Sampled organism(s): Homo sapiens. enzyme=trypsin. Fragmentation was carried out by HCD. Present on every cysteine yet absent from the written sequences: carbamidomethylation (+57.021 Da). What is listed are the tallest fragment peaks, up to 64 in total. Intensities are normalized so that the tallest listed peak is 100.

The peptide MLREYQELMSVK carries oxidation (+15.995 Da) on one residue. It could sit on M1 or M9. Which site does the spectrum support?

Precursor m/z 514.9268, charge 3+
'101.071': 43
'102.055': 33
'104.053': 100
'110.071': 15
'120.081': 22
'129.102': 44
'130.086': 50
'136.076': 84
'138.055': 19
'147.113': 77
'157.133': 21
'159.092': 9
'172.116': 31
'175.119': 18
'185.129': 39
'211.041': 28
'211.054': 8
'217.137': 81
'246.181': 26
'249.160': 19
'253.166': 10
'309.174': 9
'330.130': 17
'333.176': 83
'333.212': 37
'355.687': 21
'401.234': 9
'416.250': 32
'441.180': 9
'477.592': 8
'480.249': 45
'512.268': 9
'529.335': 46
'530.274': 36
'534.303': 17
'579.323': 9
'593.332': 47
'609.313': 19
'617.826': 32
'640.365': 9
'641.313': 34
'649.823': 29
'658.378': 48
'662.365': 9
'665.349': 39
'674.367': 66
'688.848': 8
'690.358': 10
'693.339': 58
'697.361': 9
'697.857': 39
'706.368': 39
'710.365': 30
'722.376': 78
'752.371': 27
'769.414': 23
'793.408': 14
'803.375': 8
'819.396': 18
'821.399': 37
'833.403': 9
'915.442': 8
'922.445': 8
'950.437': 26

Putting the modification on M9 matches y5 at 593.332, b5 at 693.339 and y6 at 722.376; putting it on M1 does not. The location is M9: MLREYQELM[Oxidation]SVK.

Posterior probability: 99%
Peaks accounted for: 104.053: imm M, 136.076: imm Y, 217.137: a2, 722.376: y6, 147.113: y1, 674.367: y11-CH4SO(2+), 693.339: b5, 130.086: y1-NH3, 658.378: y6-CH4SO, 593.332: y5, 529.335: y5-CH4SO, 480.249: y4, 129.102: y1-H2O, 101.071: imm Q, 706.368: y11(2+), 697.857: y11-NH3(2+), 821.399: b6, 333.212: y3, 530.274: b4, 641.313: y10-NH3(2+), 102.055: imm E, 617.826: y10-CH4SO(2+), 416.250: y4-CH4SO, 649.823: y10(2+), 950.437: b7, 246.181: y2, 793.408: a6, 697.361: y11-H2O(2+), 401.234: b3, 512.268: b4-H2O, 833.403: y7-NH3, 922.445: a7